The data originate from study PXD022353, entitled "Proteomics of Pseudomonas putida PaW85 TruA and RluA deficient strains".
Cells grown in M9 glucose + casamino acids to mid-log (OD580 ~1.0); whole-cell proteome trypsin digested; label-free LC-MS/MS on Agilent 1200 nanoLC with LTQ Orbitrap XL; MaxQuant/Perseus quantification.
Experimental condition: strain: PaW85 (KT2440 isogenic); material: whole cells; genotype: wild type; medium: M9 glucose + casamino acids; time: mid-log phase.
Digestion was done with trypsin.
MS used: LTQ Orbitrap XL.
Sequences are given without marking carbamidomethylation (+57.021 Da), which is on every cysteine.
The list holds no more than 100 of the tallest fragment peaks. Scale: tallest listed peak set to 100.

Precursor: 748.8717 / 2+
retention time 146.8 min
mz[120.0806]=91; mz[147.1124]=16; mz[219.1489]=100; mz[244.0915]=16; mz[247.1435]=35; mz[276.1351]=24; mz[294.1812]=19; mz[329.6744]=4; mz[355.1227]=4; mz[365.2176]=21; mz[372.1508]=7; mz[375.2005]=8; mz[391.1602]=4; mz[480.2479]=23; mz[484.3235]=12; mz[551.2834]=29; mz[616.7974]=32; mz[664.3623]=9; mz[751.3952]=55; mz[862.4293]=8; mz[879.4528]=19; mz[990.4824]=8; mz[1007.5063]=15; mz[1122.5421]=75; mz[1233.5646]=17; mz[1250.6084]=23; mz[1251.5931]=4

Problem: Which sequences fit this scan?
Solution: VFQDQQSLADAFK
Confidence in the match: 0.99

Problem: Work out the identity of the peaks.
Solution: 219.15: a2, 120.08: Imm-F, 1122.54: y10, 751.40: y7, 247.14: b2, 616.80: y11-18(2+), 551.28: y5, 276.14: int. FQ, 1250.61: y11, 480.25: y4, 365.22: y3, 879.45: y8, 294.18: y2, 1233.56: y11-17, 244.09: int. QD, 147.11: y1, 1007.51: y9, 664.36: y6, 990.48: y9-17, 375.20: b3, 862.43: y8-17, 372.15: int. QDQ, 391.16: int. FQD

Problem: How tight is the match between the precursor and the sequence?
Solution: Theoretical m/z 748.8726; mass error -1.2 ppm.

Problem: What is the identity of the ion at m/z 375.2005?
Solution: That's b3 at m/z 375.2005, in other words the first 3 residues (VFQ), charge 1+.

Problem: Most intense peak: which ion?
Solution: Peak at m/z 219.1489, assigned a2: the first 2 residues (VF), charge 1+, minus CO.